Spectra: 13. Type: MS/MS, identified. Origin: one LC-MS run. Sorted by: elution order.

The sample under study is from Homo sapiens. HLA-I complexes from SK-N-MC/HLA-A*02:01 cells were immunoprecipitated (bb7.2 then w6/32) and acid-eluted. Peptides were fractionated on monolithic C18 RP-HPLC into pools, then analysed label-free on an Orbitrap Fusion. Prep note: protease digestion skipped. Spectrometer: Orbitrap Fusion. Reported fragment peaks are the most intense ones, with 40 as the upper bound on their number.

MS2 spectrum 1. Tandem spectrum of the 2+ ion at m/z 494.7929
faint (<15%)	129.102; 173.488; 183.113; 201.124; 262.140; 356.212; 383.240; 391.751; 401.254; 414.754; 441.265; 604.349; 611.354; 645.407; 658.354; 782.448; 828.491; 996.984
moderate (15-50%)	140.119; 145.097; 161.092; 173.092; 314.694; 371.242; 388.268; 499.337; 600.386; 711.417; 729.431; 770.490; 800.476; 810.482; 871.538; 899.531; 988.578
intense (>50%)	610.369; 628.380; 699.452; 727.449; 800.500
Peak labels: {"161.092": "y2+ +AA", "262.140": "y3+ +T", "371.242": "b3+ +RLT", "499.337": "b4+ +K", "628.380": "b5+ +E", "314.694": "b5++", "727.449": "b6+ +V", "828.491": "b7+ +T", "414.754": "b7++", "899.531": "b8+ +A", "610.369": "b5-H2O+", "611.354": "b5-NH3+", "810.482": "b7-H2O+", "441.265": "b8-H2O++", "600.386": "a5+", "699.452": "a6+", "800.500": "a7+", "871.538": "a8+", "988.578": "parent+", "145.097": "int TA-CO", "173.092": "int TA", "183.113": "int VT-H2O", "201.124": "int VT"}
Interpretation: RLTKEVTAA
Conf.: firm, 99%
Monoisotopic mass: 987.5713 Da | Intensity explained: 74% | Measured neutral mass: 987.571 Da

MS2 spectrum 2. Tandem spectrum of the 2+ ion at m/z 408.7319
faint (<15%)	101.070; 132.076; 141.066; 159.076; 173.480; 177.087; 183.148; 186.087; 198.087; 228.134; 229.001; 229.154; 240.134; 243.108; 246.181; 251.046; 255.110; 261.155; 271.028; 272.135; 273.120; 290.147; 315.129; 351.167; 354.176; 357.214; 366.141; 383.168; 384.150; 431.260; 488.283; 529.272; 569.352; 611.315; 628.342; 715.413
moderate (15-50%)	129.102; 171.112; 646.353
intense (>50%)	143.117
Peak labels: {"246.181": "y2+ +KV", "431.260": "y4+ +GQ", "488.283": "y5+ +G", "646.353": "y7+ +GT", "171.112": "b2+ +GL", "228.134": "b3+ +G", "229.154": "y2-NH3+", "357.214": "y3-NH3+", "628.342": "y7-H2O+", "143.117": "a2+", "141.066": "int GT-H2O", "159.076": "int GT", "186.087": "int GQ", "243.108": "int GGQ", "273.120": "int GTGG", "101.070": "imm Q"}
Interpretation: GLGTGGQKV
Conf.: firm, 99%
Monoisotopic mass: 815.4501 Da | Intensity explained: 56% | Measured neutral mass: 815.449 Da

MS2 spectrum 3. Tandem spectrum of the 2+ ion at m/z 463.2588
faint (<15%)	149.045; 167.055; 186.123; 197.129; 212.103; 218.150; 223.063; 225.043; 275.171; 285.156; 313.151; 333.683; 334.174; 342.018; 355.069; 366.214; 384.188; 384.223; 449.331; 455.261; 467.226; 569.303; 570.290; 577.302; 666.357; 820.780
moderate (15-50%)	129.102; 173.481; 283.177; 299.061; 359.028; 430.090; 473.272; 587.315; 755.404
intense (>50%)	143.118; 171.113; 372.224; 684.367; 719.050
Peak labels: {"218.150": "y2+ +KA", "275.171": "y3+ +G", "372.224": "y4+ +P", "473.272": "y5+ +T", "587.315": "y6+ +N", "684.367": "y7+ +P", "755.404": "y8+ +A", "171.113": "b2+ +GL", "455.261": "y5-H2O+", "569.303": "y6-H2O+", "570.290": "y6-NH3+", "285.156": "y6-H2O++", "666.357": "y7-H2O+", "333.683": "y7-H2O++", "334.174": "y7-NH3++", "143.118": "a2+", "186.123": "int GK", "212.103": "int PN", "283.177": "int PGK", "313.151": "int PNT", "384.188": "int APNT", "384.223": "int TPGK", "467.226": "int PNTPG"}
Interpretation: GLAPNTPGKA
Conf.: firm, 99%
Monoisotopic mass: 924.5029 Da | Intensity explained: 67% | Measured neutral mass: 924.503 Da

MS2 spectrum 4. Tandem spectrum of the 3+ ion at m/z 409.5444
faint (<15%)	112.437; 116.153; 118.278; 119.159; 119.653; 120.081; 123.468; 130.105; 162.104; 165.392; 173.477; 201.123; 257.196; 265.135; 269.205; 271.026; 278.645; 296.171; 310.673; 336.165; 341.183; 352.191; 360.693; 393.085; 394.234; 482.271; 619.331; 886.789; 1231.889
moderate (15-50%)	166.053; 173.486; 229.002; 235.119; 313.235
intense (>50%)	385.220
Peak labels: {"166.053": "y1+ +M[+15.9949]", "385.220": "b3+ +RLD", "482.271": "b4+ +P", "619.331": "b5+ +H", "360.693": "b6++ +T", "201.123": "y2-CH4SO+", "336.165": "int PHT"}
Interpretation: RLDPHTLEVM[+15.9949]
Conf.: firm, 99%
Monoisotopic mass: 1225.6125 Da | Intensity explained: 41% | Measured neutral mass: 1225.611 Da

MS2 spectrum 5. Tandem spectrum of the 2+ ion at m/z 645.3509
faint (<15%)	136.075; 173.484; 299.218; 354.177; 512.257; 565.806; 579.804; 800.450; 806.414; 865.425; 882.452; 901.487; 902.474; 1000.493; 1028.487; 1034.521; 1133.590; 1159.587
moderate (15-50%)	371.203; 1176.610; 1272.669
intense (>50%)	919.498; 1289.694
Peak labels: {"919.498": "y8+", "1034.521": "y9+ +D", "1133.590": "y10+ +V", "371.203": "b3+ +RVD", "882.452": "b8+", "579.804": "b10++ +YL", "901.487": "y8-H2O+", "902.474": "y8-NH3+", "354.177": "b3-NH3+", "865.425": "b8-NH3+", "1028.487": "b9-NH3+", "1289.694": "parent+", "512.257": "int PNGSR", "136.075": "imm Y"}
Interpretation: RVDPNGSRYLL
Conf.: firm, 99%
Monoisotopic mass: 1288.6888 Da | Intensity explained: 80% | Measured neutral mass: 1288.687 Da

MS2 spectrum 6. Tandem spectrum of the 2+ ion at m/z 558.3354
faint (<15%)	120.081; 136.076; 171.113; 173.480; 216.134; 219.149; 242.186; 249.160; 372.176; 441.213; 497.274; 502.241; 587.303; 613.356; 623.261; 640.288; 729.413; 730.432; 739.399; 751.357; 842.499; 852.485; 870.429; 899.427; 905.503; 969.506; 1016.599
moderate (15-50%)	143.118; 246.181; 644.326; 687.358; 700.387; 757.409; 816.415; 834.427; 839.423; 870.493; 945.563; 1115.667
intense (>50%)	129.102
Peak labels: {"246.181": "y2+ +KV", "730.432": "y6+", "945.563": "y8+ +SK", "171.113": "b2+ +GL", "644.326": "b6+", "757.409": "b7+ +L", "870.493": "b8+ +L", "497.274": "b5-H2O+", "739.399": "b7-H2O+", "852.485": "b8-H2O+", "143.118": "a2+", "729.413": "a7+", "842.499": "a8+", "1115.667": "parent+", "372.176": "int EEL"}
Interpretation: GLSKEELLKV
Conf.: firm, 99%
Monoisotopic mass: 1114.6598 Da | Intensity explained: 41% | Measured neutral mass: 1114.656 Da

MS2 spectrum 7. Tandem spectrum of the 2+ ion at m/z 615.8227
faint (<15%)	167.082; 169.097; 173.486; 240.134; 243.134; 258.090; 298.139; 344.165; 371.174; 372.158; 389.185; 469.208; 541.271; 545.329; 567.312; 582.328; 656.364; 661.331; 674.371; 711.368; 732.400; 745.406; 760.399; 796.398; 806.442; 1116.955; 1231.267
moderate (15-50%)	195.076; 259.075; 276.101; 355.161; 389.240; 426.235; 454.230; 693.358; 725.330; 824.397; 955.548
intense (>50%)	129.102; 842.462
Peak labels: {"389.240": "y3+ +KEL", "545.329": "y5+ +GV", "674.371": "y6+ +E", "745.406": "y7+ +A", "842.462": "y8+ +P", "955.548": "y9+ +L", "276.101": "b2+ +QM[+15.9949]", "389.185": "b3+ +L", "243.134": "y2-H2O+", "656.364": "y6-H2O+", "258.090": "b2-H2O+", "259.075": "b2-NH3+", "371.174": "b3-H2O+", "372.158": "b3-NH3+", "469.208": "b4-NH3+", "725.330": "b7-H2O+", "824.397": "b8-H2O+", "541.271": "b10-H2O++", "169.097": "int PA", "298.139": "int PAE", "355.161": "int PAEG", "454.230": "int PAEGV", "582.328": "int PAEGVK"}
Interpretation: QM[+15.9949]LPAEGVKEL
Conf.: firm, 99%
Monoisotopic mass: 1229.6326 Da | Intensity explained: 66% | Measured neutral mass: 1229.631 Da

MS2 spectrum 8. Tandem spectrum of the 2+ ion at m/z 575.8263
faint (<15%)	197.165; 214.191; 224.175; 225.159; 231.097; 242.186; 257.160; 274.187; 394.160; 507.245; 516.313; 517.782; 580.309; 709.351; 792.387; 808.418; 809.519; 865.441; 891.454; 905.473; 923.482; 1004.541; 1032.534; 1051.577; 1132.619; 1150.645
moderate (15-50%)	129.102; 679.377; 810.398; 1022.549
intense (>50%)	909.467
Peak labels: {"274.187": "y2+ +RV", "516.313": "y4+ +LE", "679.377": "y5+ +Y", "808.418": "y6+ +E", "909.467": "y7+ +T", "1022.549": "y8+ +I", "242.186": "b2+ +KI", "257.160": "y2-NH3+", "891.454": "y7-H2O+", "1004.541": "y8-H2O+", "224.175": "b2-H2O+", "225.159": "b2-NH3+", "214.191": "a2+", "1150.645": "parent+", "231.097": "int TE", "394.160": "int TEY", "507.245": "int ITEY"}
Interpretation: KITEYLERV
Conf.: firm, 99%
Monoisotopic mass: 1149.6394 Da | Intensity explained: 71% | Measured neutral mass: 1149.638 Da

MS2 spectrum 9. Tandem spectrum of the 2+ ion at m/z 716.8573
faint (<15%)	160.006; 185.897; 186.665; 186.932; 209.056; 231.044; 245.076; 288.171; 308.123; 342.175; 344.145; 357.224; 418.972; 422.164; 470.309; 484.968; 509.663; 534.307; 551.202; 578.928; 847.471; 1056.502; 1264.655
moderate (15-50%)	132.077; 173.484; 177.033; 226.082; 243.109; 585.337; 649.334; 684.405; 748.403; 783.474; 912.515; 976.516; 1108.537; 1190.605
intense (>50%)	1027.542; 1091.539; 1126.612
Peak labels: {"534.307": "y4+", "649.334": "y5+ +D", "748.403": "y6+ +V", "847.471": "y7+ +V", "976.516": "y8+ +E", "1091.539": "y9+ +D", "1190.605": "y10+ +V", "243.109": "b2+ +NQ", "342.175": "b3+ +V", "357.224": "y3-CH4SO+", "470.309": "y4-CH4SO+", "585.337": "y5-CH4SO+", "684.405": "y6-CH4SO+", "783.474": "y7-CH4SO+", "912.515": "y8-CH4SO+", "1027.542": "y9-CH4SO+", "1126.612": "y10-CH4SO+", "226.082": "b2-NH3+", "344.145": "int VDE"}
Interpretation: NQVDEVVDIM[+15.9949]RV
Conf.: firm, 99%
Monoisotopic mass: 1431.7028 Da | Intensity explained: 74% | Measured neutral mass: 1431.700 Da

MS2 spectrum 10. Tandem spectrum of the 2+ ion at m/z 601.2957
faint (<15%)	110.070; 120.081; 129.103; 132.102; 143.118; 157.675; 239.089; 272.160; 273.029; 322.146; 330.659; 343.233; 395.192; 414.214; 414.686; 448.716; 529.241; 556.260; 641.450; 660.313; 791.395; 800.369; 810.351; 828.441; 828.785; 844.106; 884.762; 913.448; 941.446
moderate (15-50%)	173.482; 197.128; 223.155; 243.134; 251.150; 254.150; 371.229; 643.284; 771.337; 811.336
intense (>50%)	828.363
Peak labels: {"132.102": "y1+ +L", "251.150": "b2+ +HI", "414.214": "b3+ +Y", "529.241": "b4+ +D", "643.284": "b5+ +N", "322.146": "b5++", "771.337": "b6+ +Q", "828.363": "b7+ +G", "414.686": "b7++", "941.446": "b8+ +I", "243.134": "y2-H2O+", "810.351": "b7-H2O+", "811.336": "b7-NH3+", "223.155": "a2+", "800.369": "a7+", "913.448": "a8+", "110.070": "imm H"}
Interpretation: HIYDNQGIEL
Conf.: firm, 99%
Monoisotopic mass: 1200.5775 Da | Intensity explained: 64% | Measured neutral mass: 1200.577 Da

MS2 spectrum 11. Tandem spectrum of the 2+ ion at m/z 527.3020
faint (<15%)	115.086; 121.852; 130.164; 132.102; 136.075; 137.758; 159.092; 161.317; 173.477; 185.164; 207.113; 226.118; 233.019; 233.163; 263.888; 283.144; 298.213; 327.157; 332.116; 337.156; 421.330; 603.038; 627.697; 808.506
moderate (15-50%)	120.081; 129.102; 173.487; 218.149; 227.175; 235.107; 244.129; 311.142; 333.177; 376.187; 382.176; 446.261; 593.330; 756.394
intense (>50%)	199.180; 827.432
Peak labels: {"218.149": "y2+ +KA", "333.177": "y3+ +D", "446.261": "y4+ +L", "593.330": "y5+ +F", "756.394": "y6+ +Y", "827.432": "y7+ +A", "227.175": "b2+ +LL", "298.213": "b3+ +A", "199.180": "a2+", "207.113": "int AY-CO", "235.107": "int AY", "244.129": "int DK", "283.144": "int YF-CO", "311.142": "int YF", "376.187": "int FLD", "382.176": "int AYF", "120.081": "imm F", "136.075": "imm Y"}
Interpretation: LLAYFLDKA
Conf.: firm, 99%
Monoisotopic mass: 1052.5906 Da | Intensity explained: 71% | Measured neutral mass: 1052.589 Da

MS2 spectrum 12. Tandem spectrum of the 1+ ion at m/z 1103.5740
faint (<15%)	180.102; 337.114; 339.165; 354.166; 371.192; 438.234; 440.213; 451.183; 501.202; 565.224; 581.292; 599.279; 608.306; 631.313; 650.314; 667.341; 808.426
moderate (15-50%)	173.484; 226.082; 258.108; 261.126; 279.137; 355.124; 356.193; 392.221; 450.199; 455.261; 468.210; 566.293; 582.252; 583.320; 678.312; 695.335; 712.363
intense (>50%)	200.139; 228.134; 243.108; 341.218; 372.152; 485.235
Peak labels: {"279.137": "y2+ +M[+15.9949]L", "392.221": "y3+ +I", "228.134": "b2+ +NL", "341.218": "b3+ +I", "455.261": "b4+ +N", "583.320": "b5+ +Q", "712.363": "b6+ +E", "261.126": "y2-H2O+", "631.313": "y5-H2O+", "438.234": "b4-NH3+", "566.293": "b5-NH3+", "695.335": "b6-NH3+", "808.426": "b7-NH3+", "200.139": "a2+", "356.193": "int INQ", "371.192": "int QEI", "372.152": "int NQE", "485.235": "int INQE"}
Interpretation: NLINQEIM[+15.9949]L
Conf.: firm, 99%
Monoisotopic mass: 1102.5692 Da | Intensity explained: 60% | Measured neutral mass: 1102.567 Da

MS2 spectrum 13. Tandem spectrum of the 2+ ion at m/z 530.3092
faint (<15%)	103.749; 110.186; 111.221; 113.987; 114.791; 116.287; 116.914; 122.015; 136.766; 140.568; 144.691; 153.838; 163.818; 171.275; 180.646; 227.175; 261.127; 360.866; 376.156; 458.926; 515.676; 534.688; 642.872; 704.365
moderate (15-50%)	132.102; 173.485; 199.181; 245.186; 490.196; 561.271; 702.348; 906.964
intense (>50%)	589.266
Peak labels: {"132.102": "y1+ +I", "245.186": "y2+ +L", "261.127": "b2+ +M[+15.9949]I", "376.156": "b3+ +D", "490.196": "b4+ +N", "589.266": "b5+ +V", "702.348": "b6+ +I", "227.175": "y2-H2O+", "561.271": "a5+"}
Interpretation: M[+15.9949]IDNVILLI
Conf.: firm, 99%
Monoisotopic mass: 1058.6046 Da | Intensity explained: 51% | Measured neutral mass: 1058.604 Da